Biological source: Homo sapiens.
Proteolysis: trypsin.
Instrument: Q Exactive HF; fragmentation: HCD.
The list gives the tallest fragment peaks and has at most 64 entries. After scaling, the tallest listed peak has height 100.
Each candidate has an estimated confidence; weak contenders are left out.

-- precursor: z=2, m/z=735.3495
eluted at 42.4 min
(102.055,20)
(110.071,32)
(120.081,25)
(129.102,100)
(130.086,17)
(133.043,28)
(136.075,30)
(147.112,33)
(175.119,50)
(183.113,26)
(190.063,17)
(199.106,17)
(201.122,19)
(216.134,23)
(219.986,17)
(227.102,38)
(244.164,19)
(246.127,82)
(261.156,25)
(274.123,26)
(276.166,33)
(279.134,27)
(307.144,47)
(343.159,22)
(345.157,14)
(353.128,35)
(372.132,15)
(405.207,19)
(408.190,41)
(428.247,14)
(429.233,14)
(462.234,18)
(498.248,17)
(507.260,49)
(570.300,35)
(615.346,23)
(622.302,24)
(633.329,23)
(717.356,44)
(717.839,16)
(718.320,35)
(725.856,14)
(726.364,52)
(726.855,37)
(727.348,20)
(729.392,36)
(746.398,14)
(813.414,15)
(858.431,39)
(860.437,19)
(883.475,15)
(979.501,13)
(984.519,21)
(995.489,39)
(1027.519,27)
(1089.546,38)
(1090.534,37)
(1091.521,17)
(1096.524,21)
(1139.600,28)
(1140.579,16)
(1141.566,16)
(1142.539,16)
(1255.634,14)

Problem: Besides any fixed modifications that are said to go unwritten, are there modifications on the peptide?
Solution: The answer is no.

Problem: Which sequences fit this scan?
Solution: PEFTHENPLETR (good)

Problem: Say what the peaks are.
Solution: imm(E) (102.055); imm(H) (110.071); imm(F) (120.081); y1 (175.119); a2 (199.106); b2 (227.102); y2 (276.166); y3 (405.207); y8^2 (498.248); y5 (615.346); y10^2 (622.302); y6 (729.392); y7 (858.431); y8 (995.489); y9 (1096.524)

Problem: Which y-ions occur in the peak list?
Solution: y1, y2, y3, y5, y6, y7, y8, y9 and y10.